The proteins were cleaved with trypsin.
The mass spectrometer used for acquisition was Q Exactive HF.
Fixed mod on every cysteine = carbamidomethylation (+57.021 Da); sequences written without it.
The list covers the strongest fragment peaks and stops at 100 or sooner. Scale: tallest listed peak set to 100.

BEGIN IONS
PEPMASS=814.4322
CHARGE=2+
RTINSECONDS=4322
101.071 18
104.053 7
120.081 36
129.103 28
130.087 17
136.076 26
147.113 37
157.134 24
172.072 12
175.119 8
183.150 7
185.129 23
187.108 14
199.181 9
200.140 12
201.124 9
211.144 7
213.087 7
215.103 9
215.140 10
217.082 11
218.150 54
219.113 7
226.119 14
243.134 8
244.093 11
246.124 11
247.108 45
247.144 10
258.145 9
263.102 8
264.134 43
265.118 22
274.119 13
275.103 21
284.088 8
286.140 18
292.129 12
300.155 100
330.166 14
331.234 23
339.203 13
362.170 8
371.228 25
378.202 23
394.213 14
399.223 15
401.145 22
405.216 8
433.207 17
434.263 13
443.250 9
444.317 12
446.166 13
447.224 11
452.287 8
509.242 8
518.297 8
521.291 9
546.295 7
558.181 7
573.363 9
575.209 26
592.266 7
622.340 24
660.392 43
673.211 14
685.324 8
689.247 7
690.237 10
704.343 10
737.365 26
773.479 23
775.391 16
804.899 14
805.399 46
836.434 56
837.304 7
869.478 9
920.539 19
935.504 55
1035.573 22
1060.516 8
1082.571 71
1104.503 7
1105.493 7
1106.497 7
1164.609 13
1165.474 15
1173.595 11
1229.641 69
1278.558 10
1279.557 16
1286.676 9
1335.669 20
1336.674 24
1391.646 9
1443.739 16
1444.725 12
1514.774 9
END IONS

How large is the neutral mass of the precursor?
Evaluating 2 × (m/z − 1.00728) gives 1626.850 Da.

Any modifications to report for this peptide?
No modifications to list.

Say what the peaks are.
* 120.08 = immonium F
* 129.10 = y1-H2O
* 130.09 = y1-NH3
* 147.11 = y1
* 157.13 = a2
* 185.13 = b2
* 286.14 = ADV internal
* 300.16 = b3
* 362.17 = DVF internal
* 371.23 = a4
* 394.21 = VFF internal
* 399.22 = b4
* 433.21 = ADVF internal
* 434.26 = y4
* 509.24 = DVFF internal
* 518.30 = a5
* 521.29 = y5
* 546.30 = b5
* 622.34 = y6
* 737.37 = y7
* 836.43 = y8
* 935.50 = y9
* 1082.57 = y10
* 1229.64 = y11
* 1443.74 = y13
* 1514.77 = y14

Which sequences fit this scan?
- IADVFFVVDTSSSLK (99%)